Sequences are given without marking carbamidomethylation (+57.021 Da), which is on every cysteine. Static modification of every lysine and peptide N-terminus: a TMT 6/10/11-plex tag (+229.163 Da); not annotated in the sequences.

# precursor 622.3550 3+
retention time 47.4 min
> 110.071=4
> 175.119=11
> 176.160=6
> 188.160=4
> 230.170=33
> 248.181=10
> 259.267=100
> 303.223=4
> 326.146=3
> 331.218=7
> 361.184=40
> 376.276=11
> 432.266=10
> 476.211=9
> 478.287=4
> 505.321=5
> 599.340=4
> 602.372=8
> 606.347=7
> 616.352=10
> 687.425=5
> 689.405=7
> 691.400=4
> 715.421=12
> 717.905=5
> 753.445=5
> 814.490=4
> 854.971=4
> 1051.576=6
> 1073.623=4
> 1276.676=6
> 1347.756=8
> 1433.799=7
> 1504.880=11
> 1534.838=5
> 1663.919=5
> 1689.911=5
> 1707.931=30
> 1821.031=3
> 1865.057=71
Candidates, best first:
#1 TTPSVVAFKDGER 99%
Mods: only the fixed ones
Precursor mass error: -1.5 ppm
Bond coverage: 8 of 12
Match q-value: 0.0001
Source protein: Chaperone protein DnaK (dnaK, A0A059XSW6)
Residues: 19-31
Observed mass: 1864.043 Da
Residues the ladder does not order: P3-S4, A7-K9, G11-E12
Peaks accounted for: p 1865.057, y3 361.184, whole tag 230.170, b5 715.421, y1 175.119, b10 1504.880, b4 616.352, b2 432.266, y4 476.211, b1 331.218, y11 1433.799, y7 1051.576, a5 687.425, y12 1534.838, b6 814.490, AFKD internal 691.400, a1 303.223

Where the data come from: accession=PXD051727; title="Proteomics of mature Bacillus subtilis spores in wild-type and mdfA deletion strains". The analysed material came from Bacillus subtilis PY79. Experimental condition: strain: PY79; material: mature spores; extract: high pH reversed-phase peptide fraction; fraction: 5. Digestion: trypsin. Spectra were acquired on Orbitrap Fusion.